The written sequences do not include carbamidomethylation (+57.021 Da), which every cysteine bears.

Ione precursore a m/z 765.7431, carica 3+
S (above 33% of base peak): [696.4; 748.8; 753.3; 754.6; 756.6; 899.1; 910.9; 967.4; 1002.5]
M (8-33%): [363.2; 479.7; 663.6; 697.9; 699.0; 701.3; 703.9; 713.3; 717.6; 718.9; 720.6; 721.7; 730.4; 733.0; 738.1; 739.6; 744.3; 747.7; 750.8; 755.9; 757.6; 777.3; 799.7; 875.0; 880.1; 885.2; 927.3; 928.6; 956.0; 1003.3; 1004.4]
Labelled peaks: -
Candidate peptides: no confident match

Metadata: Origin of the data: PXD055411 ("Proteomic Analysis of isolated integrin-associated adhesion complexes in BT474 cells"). organism=Homo sapiens. Experimental condition: strain: BT474; material: isolated integrin-associated adhesion complexes. MS instrument: LTQ FT. Low-resolution MS/MS; allow 0.5 m/z on fragment masses.